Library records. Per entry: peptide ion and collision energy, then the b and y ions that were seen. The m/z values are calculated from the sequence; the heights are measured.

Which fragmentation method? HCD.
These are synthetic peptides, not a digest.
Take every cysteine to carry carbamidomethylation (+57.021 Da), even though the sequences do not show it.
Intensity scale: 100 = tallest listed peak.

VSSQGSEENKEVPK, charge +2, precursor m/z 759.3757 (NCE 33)
147.113 9 y1
187.108 11 b2
244.166 100 y2
343.234 9 y3
402.198 2 b4
459.220 2 b5
472.277 4 y4
530.269 2 y9 2+
558.780 3 y10 2+
588.262 3 b11 2+
600.372 2 y5
622.810 5 y11 2+
666.326 21 y12 2+
675.294 2 b7
709.842 18 y13 2+
714.414 5 y6
804.337 2 b8
843.457 5 y7
918.380 2 b9
972.500 6 y8
1046.475 2 b10
1059.532 8 y9
1116.553 31 y10
1175.517 20 b11
1244.612 2 y11
1274.586 28 b12
1331.644 4 y12
1418.676 3 y13

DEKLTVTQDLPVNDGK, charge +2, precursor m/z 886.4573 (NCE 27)
147.113 7 y1
204.134 25 y2
245.077 5 b2
319.161 11 y3
373.172 15 b3
433.204 23 y4
486.256 37 b4
532.273 2 y5
587.304 16 b5
629.325 100 y6
686.372 26 b6
700.375 2 y13 2+
742.409 34 y7
764.422 36 y14 2+
787.420 6 b7
828.944 33 y15 2+
857.436 21 y8
915.478 5 b8
985.495 17 y9
1030.505 18 b9
1086.543 79 y10
1143.589 24 b10
1185.611 34 y11
1286.659 70 y12
1339.710 7 b12
1399.743 31 y13
1453.753 4 b13
1568.780 9 b14

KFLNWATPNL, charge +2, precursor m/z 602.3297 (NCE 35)
132.102 13 y1
246.145 26 y2
276.171 3 b2
343.198 100 y3
345.192 3 b5 2+
380.711 3 b6 2+
389.255 10 b3
431.235 5 b7 2+
444.245 13 y4
503.298 6 b4
689.377 11 b5
760.414 16 b6
861.462 38 b7
1072.557 6 b9

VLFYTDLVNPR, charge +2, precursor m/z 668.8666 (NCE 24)
175.119 2 y1
213.160 93 b2
272.172 26 y2
360.228 44 b3
386.215 38 y3
407.725 2 y7 2+
485.283 30 y4
489.256 4 y8 2+
523.292 6 b4
562.790 27 y9 2+
598.367 20 y5
619.332 5 y10 2+
624.339 4 b5
713.394 43 y6
739.366 7 b6
814.442 100 y7
852.450 6 b7
951.519 4 b8
977.505 84 y8
1065.562 2 b9
1124.573 92 y9
1237.658 3 y10

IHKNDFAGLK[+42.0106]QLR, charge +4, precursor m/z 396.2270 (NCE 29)
175.119 36 y1
251.150 16 b2
288.203 48 y2
293.687 8 y4 2+
304.661 1 b5 2+
378.195 1 b6 2+
379.245 1 b3
413.714 2 b7 2+
416.262 100 y3
442.225 19 b8 2+
498.767 13 b9 2+
586.367 23 y4
608.315 6 b5
755.383 4 b6
756.473 2 y6
826.421 4 b7
883.442 24 b8
996.526 4 b9

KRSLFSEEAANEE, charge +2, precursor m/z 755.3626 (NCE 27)
148.060 12 y1
277.103 11 y2
285.203 3 b2
391.146 19 y3
462.183 8 y4
485.319 5 b4
489.256 7 b8 2+
524.775 21 b9 2+
533.220 5 y5
560.293 25 b10 2+
617.315 50 b11 2+
632.388 17 b5
662.263 3 y6
681.836 100 b12 2+
719.420 4 b6
848.462 15 b7
977.505 21 b8
1048.542 25 b9
1119.579 45 b10
1233.622 18 b11

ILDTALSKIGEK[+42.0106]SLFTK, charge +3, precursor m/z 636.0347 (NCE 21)
227.175 15 b2
342.202 5 b3
443.250 2 b4
476.261 1 y8 2+
514.287 4 b5
595.345 1 y5
596.850 4 y10 2+
627.371 1 b6
640.366 10 y11 2+
696.909 22 y12 2+
732.427 14 y13 2+
782.951 17 y14 2+
840.464 100 y15 2+
897.006 18 y16 2+
951.515 2 y8
1064.599 1 y9

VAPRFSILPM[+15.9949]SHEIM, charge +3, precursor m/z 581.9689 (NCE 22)
150.058 19 y1
171.113 20 b2
263.142 3 y2
329.687 2 b6 2+
386.229 12 b7 2+
430.686 100 y7 2+
442.771 29 b8 2+
487.228 15 y8 2+
491.298 2 b9 2+
616.276 3 y5
658.367 7 b6
741.382 12 b13 2+
763.311 4 y6
771.451 55 b7
787.397 64 y13 2+
797.924 36 b14 2+
822.915 5 y14 2+
860.364 88 y7
884.535 35 b8
973.448 4 y8

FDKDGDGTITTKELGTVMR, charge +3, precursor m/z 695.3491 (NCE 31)
175.119 29 y1
263.103 17 b2
306.159 5 y2
391.198 7 b3
403.215 2 y7 2+
405.228 8 y3
418.675 2 b8 2+
467.263 22 y8 2+
475.217 2 b9 2+
517.787 10 y9 2+
525.741 4 b10 2+
563.297 78 y5
568.311 21 y10 2+
624.853 8 y11 2+
676.381 73 y6
678.273 16 b6
703.887 32 y13 2+
704.833 16 b13 2+
735.294 5 b7
761.401 14 y14 2+
789.911 46 y15 2+
805.424 100 y7
836.342 17 b8
847.425 83 y16 2+
911.472 27 y17 2+
933.519 34 y8
949.426 9 b9
968.986 10 y18 2+
1034.566 29 y9
1050.474 7 b10
1135.614 29 y10
1151.521 5 b11
1248.698 4 y11

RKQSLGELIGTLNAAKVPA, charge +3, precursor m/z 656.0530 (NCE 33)
187.108 100 y2
286.176 6 y3
400.225 11 b7 2+
414.271 2 y4
442.764 20 y9 2+
456.767 27 b8 2+
471.274 2 y10 2+
500.294 3 b4
513.309 8 b9 2+
541.819 3 b10 2+
556.345 3 y6
592.343 6 b11 2+
613.378 3 b5
648.885 2 b12 2+
670.388 5 y7
705.907 10 b13 2+
741.425 15 b14 2+
776.944 9 b15 2+
777.448 5 y16 2+
783.472 4 y8
799.442 16 b7
840.991 10 b16 2+
884.520 4 y9
890.526 19 b17 2+
912.526 20 b8
941.541 6 y10
1025.610 11 b9
1082.632 5 b10
1183.679 3 b11
1296.763 2 b12

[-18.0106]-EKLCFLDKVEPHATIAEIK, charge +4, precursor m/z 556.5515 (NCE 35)
147.113 73 y1
240.134 56 b2
257.128 1 b4 2+
260.197 100 y2
287.184 2 y5 2+
353.218 33 b3
387.204 9 b6 2+
389.239 7 y3
441.756 30 y8 2+
445.926 4 y12 3+
460.277 23 y4
490.282 70 y9 2+
493.587 24 b12 3+
508.765 1 b8 2+
513.249 30 b4
517.266 12 b13 3+
521.963 2 y14 3+
550.948 25 b14 3+
554.803 3 y10 2+
558.299 7 b9 2+
570.986 6 y15 3+
588.643 3 b15 3+
604.338 7 y11 2+
612.322 5 b16 3+
622.821 13 b10 2+
624.329 14 y16 3+
655.336 3 b17 3+
660.317 24 b5
662.024 8 y17 3+
668.385 8 y12 2+
671.347 12 b11 2+
674.408 31 y6
725.899 16 y13 2+
739.877 8 b12 2+
745.445 40 y7
773.401 9 b6
775.395 7 b13 2+
782.441 5 y14 2+
825.919 12 b14 2+
855.975 4 y15 2+
888.428 12 b7
917.980 10 b16 2+
935.990 1 y16 2+
979.557 13 y9
982.501 5 b17 2+
1016.523 5 b8
1108.600 4 y10
1115.592 2 b9
1207.668 2 y11
1244.634 5 b10

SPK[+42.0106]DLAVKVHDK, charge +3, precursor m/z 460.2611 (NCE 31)
147.113 41 y1
185.092 23 b2
249.637 5 y4 2+
262.140 48 y2
313.685 25 y5 2+
355.198 30 b3
363.219 14 y6 2+
398.737 14 y7 2+
399.199 57 y3
455.279 34 y8 2+
470.225 48 b4
498.267 80 y4
512.793 25 y9 2+
559.322 7 b10 2+
583.309 34 b5
597.846 89 y10 2+
616.835 16 b11 2+
626.362 100 y5
646.372 75 y11 2+
654.346 32 b6
725.430 41 y6
753.414 5 b7
796.468 32 y7
909.552 11 y8
1024.579 20 y9

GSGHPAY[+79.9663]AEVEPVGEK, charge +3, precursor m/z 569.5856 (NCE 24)
145.061 2 b2
147.113 3 y1
265.153 21 y5 2+
333.177 16 y3
339.141 5 b4
375.634 9 b7 2+
379.208 13 y7 2+
411.153 13 b8 2+
432.245 3 y4
475.674 44 b9 2+
479.248 1 y9 2+
507.231 6 b6
525.208 25 b10 2+
529.298 100 y5
589.729 14 b11 2+
658.341 56 y6
684.808 6 y12 2+
750.261 14 b7
757.409 34 y7
781.848 8 y14 2+
821.298 15 b8
886.452 7 y8
950.340 62 b9
957.489 3 y9
1049.409 15 b10
1178.451 7 b11